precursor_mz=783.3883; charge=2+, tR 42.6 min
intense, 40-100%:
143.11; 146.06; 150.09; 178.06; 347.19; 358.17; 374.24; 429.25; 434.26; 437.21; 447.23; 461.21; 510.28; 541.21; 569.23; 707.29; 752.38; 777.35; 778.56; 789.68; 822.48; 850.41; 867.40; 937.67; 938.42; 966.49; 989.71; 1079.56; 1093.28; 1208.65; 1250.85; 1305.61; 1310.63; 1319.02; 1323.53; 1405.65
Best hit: EIDELVDVYTDVR [90%]
PTMs: none
Elemental formula: C68H108N16O26
Calculated mass: 1564.7621 Da
Mass error: -0.0 ppm
Bonds covered: 5 of 12
From protein: Deoxyribonuclease gamma (Dnase1l3, O55070)
Measured neutral mass: 1564.762 Da
Peak labels: 358.17 (b3), 752.38 (y6), 850.41 (y7-NH3), 867.40 (y7), 966.49 (y8), 1079.56 (y9), 1208.65 (y10), 1305.61 (y11-H2O)

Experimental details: Source organism: Mus musculus. Recorded for this sample: strain: C57BL/6; material: secretome (conditioned medium) of spleen-derived macrophages; medium: RPMI with 1% penicillin-streptomycin (serum-free, 12 h conditioning). Enzymatic digestion was performed using trypsin. The instrument used was TripleTOF 6600.